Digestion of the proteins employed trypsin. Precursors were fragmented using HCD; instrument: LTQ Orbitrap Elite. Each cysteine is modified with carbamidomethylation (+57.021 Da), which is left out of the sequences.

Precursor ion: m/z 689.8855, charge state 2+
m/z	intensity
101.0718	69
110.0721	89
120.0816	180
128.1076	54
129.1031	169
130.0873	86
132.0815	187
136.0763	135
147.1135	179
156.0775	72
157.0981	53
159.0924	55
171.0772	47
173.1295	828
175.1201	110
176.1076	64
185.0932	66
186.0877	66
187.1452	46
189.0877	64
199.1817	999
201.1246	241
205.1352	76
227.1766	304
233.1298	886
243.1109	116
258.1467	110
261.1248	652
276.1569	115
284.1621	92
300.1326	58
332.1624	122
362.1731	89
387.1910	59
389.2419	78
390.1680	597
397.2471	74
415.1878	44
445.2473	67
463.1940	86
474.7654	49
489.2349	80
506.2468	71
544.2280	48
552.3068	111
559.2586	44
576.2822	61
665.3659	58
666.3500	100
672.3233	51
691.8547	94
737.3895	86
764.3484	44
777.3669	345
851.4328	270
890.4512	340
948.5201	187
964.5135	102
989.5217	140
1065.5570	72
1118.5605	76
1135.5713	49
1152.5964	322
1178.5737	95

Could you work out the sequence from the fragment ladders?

A precursor at m/z 689.8855 with charge 2+ means a neutral mass of 1377.756 Da.

Reading from the C-terminal end, the y series starts at water plus a proton (19.018):
y1 147.1135: +128.0957 = K
y2 276.1569: +129.0434 = E
y3 389.2419: +113.0850 = L/I
y4 552.3068: +163.0649 = Y
y5 666.3500: +114.0432 = N
y6 737.3895: +71.0395 = A
y7 851.4328: +114.0433 = N
y8 964.5135: +113.0807 = L/I
y9 1065.5570: +101.0435 = T
y10 1152.5964: +87.0394 = S
Whole peptide (MH+) minus the last y ion: 226.17 = perhaps L/I + L/I

What the steps support is [226.17]STLNANYLEK; they leave the rest open. L is written for L/I.

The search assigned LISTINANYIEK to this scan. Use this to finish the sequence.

226.17 = LI (calculated 226.168)
The whole peptide comes to 1377.750 Da, against 1377.756 measured.

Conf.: very strong
Assigned peaks: 199.1817 = a2+, 1152.5964 = y10+, 227.1766 = b2+, 851.4328 = y7+, 147.1135 = y1+, 129.1031 = y1-H2O+, 136.0763 = immonium Y, 276.1569 = y2+, 552.3068 = y4+, 258.1467 = y2-H2O+, 964.5135 = y8+, 666.3500 = y5+, 463.1940 = internal NANY, 737.3895 = y6+, 130.0873 = y1-NH3+, 389.2419 = y3+, 397.2471 = b4-H2O+, 1065.5570 = y9+, 300.1326 = internal NAN, 1135.5713 = y10-NH3+